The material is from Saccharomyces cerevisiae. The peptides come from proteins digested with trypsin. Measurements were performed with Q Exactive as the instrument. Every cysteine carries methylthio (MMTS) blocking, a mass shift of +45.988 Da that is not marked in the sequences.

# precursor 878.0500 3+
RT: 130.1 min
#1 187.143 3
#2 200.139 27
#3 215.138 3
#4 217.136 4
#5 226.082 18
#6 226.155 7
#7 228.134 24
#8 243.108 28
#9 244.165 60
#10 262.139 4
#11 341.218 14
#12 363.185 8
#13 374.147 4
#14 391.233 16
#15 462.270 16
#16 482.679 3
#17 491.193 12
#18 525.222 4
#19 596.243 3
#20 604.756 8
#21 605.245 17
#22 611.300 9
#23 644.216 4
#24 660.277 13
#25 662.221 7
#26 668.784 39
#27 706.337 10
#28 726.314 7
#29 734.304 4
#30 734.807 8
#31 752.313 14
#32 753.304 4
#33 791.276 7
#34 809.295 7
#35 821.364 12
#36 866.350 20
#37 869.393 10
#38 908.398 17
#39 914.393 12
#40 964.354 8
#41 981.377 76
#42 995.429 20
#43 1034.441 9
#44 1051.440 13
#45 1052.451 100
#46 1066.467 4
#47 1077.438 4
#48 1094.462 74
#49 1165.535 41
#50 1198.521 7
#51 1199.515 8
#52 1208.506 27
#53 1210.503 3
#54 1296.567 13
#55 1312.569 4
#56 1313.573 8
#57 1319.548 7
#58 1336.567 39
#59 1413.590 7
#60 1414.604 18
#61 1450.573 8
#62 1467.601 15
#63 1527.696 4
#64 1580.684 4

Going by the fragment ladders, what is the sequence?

Precursor neutral mass is 2631.128 Da (m/z 878.0500, charge state 3+).

y ladder, read from the C-terminal end, beginning with water plus a proton (19.018):
y2 244.165: +225.147 = a mass that would fit K + P
y3 391.233: +147.068 = F
y4 462.270: +71.037 = A
y6 706.337: +244.067 = a mass that would fit D + E
y7 821.364: +115.027 = D
y8 908.398: +87.034 = S
y9 995.429: +87.031 = S
y10 1052.451: +57.022 = G
y11 1165.535: +113.084 = L/I
y12 1296.567: +131.032 = M
MH+ - last y ion: 1335.57 = a gap of unknown composition

b fragments, read from the N-terminus, starting with one proton (1.007):
b 226.082: +225.075 = a gap of unknown composition
b 605.245: +379.163 = a gap of unknown composition
b 752.313: +147.068 = F
b 866.350: +114.037 = N
b 981.377: +115.027 = D
b 1094.462: +113.085 = L/I
b 1208.506: +114.044 = N
b 1336.567: +128.061 = Q
b 1467.601: +131.034 = M
b 1580.684: +113.083 = L/I

Together the steps give [225.075 Da][379.163 Da]FNDLNQMLGSSD[244.067 Da]AF[225.147 Da], with each open stretch written as its mass. L = Leu or Ile.

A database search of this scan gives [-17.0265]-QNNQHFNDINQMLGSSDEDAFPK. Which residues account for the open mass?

225.075 = [-17.0265]-QN (calculated 225.075)
379.163 = NQH (calculated 379.160)
244.067 = ED (calculated 244.070)
225.147 = PK (calculated 225.148)
Calculated mass 2631.130 Da; observed 2631.128 Da.

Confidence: 0.99
Peak identities: 200.139 internal-IN-CO, 226.082 b2, 226.155 y2-H2O, 228.134 internal-IN, 243.108 internal-NQ, 244.165 y2, 374.147 internal-NQM, 391.233 y3, 462.270 y4, 482.679 b8-NH3++, 491.193 b8++, 596.243 b10-NH3++, 604.756 b10++, 605.245 b5, 660.277 b11-NH3++, 668.784 b11++, 706.337 y6, 734.304 b12++, 752.313 b6, 821.364 y7, 866.350 b7, 908.398 y8, 964.354 b8-NH3, 981.377 b8, 995.429 y9, 1034.441 y10-H2O, 1052.451 y10, 1066.467 a9, 1077.438 b9-NH3, 1094.462 b9, 1165.535 y11, 1208.506 b10, 1296.567 y12, 1319.548 b11-NH3, 1336.567 b11, 1450.573 b12-NH3, 1467.601 b12, 1580.684 b13